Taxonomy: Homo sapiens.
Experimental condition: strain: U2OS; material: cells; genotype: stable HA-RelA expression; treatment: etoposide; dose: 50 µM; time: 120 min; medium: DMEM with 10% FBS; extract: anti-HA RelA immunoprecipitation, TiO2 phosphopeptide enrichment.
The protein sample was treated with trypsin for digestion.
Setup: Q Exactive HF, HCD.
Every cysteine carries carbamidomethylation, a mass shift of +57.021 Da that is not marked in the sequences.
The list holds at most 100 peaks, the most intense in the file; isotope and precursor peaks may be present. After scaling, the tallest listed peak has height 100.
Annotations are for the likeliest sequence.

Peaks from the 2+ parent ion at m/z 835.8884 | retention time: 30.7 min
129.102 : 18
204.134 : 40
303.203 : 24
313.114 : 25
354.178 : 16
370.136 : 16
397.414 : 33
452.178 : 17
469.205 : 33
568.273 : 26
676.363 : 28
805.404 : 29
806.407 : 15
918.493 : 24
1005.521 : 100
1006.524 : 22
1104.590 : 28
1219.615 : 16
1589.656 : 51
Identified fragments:
m/z 204.134: y_2 +GK
m/z 303.203: y_3 +V
m/z 676.363: y_7
m/z 805.404: y_8 +E
m/z 918.493: y_9 +L
m/z 1005.521: y_10 +S
m/z 1104.590: y_11 +V
m/z 1219.615: y_12 +D
m/z 354.178: b_4-H3PO4
m/z 469.205: b_5-H3PO4
m/z 568.273: b_6-H3PO4
m/z 129.102: a_2
m/z 806.407: y_8 13C
m/z 1006.524: y_10 13C
Peptide: VGS[Phospho]QDVSLESSQAVGK
Chance of being right: 0.99
Formula: C65H112N19O30P | Calculated monoisotopic mass: 1669.7560 Da | Error: +3.7 ppm | Intensity explained: 75% | Bonds covered: 8 of 15 | From protein: Terminal nucleotidyltransferase 4B (TENT4B, Q8NDF8) | Observed mass: 1669.762 Da | Stretches of unproven order: V1-Q4, S10-A13, G15-K16